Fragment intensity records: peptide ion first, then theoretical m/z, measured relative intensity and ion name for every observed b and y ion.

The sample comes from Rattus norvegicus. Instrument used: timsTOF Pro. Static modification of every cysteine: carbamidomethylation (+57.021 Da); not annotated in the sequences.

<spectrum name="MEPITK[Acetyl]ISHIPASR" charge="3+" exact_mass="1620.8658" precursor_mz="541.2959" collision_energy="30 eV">
<data>
<peak mz="261.090" intensity="38" annotation="b2"/>
<peak mz="262.151" intensity="45" annotation="y2"/>
<peak mz="430.241" intensity="58" annotation="y4"/>
<peak mz="525.806" intensity="42" annotation="y9^2+"/>
<peak mz="543.325" intensity="47" annotation="y5"/>
<peak mz="576.330" intensity="43" annotation="y10^2+"/>
<peak mz="632.872" intensity="68" annotation="y11^2+"/>
<peak mz="645.350" intensity="25" annotation="b11^2+"/>
<peak mz="680.384" intensity="39" annotation="y6"/>
<peak mz="681.399" intensity="100" annotation="y12^2+"/>
<peak mz="745.920" intensity="29" annotation="y13^2+"/>
<peak mz="767.416" intensity="18" annotation="y7"/>
<peak mz="880.500" intensity="12" annotation="y8"/>
<peak mz="1050.605" intensity="45" annotation="y9"/>
<peak mz="1151.653" intensity="30" annotation="y10"/>
<peak mz="1264.737" intensity="25" annotation="y11"/>
</data>
</spectrum>

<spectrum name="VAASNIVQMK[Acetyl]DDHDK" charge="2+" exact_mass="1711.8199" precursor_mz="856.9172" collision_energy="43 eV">
<data>
<peak mz="242.150" intensity="70" annotation="b3"/>
<peak mz="262.140" intensity="64" annotation="y2"/>
<peak mz="329.182" intensity="44" annotation="b4"/>
<peak mz="399.199" intensity="100" annotation="y3"/>
<peak mz="443.225" intensity="33" annotation="b5"/>
<peak mz="514.226" intensity="30" annotation="y4"/>
<peak mz="556.309" intensity="56" annotation="b6"/>
<peak mz="629.253" intensity="36" annotation="y5"/>
<peak mz="655.377" intensity="70" annotation="b7"/>
<peak mz="783.436" intensity="40" annotation="b8"/>
<peak mz="799.358" intensity="34" annotation="y6"/>
<peak mz="914.476" intensity="19" annotation="b9"/>
<peak mz="930.399" intensity="39" annotation="y7"/>
<peak mz="1058.457" intensity="55" annotation="y8"/>
<peak mz="1157.526" intensity="28" annotation="y9"/>
<peak mz="1199.609" intensity="15" annotation="b11"/>
<peak mz="1270.610" intensity="45" annotation="y10"/>
<peak mz="1384.653" intensity="27" annotation="y11"/>
<peak mz="1471.685" intensity="33" annotation="y12"/>
<peak mz="1542.722" intensity="7" annotation="y13"/>
</data>
</spectrum>

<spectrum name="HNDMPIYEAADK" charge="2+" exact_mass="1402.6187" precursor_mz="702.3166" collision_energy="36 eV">
<data>
<peak mz="262.140" intensity="100" annotation="y2"/>
<peak mz="367.136" intensity="90" annotation="b3"/>
<peak mz="404.214" intensity="47" annotation="y4"/>
<peak mz="498.177" intensity="73" annotation="b4"/>
<peak mz="533.257" intensity="63" annotation="y5"/>
<peak mz="696.320" intensity="45" annotation="y6"/>
<peak mz="708.313" intensity="49" annotation="b6"/>
<peak mz="809.404" intensity="45" annotation="y7"/>
<peak mz="906.457" intensity="10" annotation="y8"/>
<peak mz="1000.419" intensity="60" annotation="b8"/>
<peak mz="1071.456" intensity="85" annotation="b9"/>
<peak mz="1142.494" intensity="48" annotation="b10"/>
<peak mz="1152.524" intensity="50" annotation="y10"/>
<peak mz="1257.521" intensity="58" annotation="b11"/>
<peak mz="1266.567" intensity="50" annotation="y11"/>
</data>
</spectrum>

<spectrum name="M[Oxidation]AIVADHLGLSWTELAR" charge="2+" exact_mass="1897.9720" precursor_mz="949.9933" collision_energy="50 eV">
<data>
<peak mz="332.164" intensity="100" annotation="b3"/>
<peak mz="431.232" intensity="92" annotation="b4"/>
<peak mz="754.355" intensity="84" annotation="b7"/>
<peak mz="775.410" intensity="58" annotation="y6"/>
<peak mz="1032.547" intensity="80" annotation="y9"/>
<peak mz="1037.545" intensity="42" annotation="b10"/>
<peak mz="1145.631" intensity="70" annotation="y10"/>
</data>
</spectrum>

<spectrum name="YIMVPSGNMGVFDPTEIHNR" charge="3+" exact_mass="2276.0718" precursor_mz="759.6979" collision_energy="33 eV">
<data>
<peak mz="408.195" intensity="39" annotation="b3"/>
<peak mz="426.221" intensity="23" annotation="y3"/>
<peak mz="433.728" intensity="81" annotation="y7^2+"/>
<peak mz="507.264" intensity="53" annotation="b4"/>
<peak mz="866.448" intensity="45" annotation="y7"/>
<peak mz="885.915" intensity="100" annotation="y16^2+"/>
<peak mz="935.449" intensity="56" annotation="y17^2+"/>
<peak mz="981.475" intensity="35" annotation="y8"/>
<peak mz="1128.543" intensity="58" annotation="y9"/>
<peak mz="1227.612" intensity="32" annotation="y10"/>
<peak mz="1411.638" intensity="28" annotation="b13"/>
</data>
</spectrum>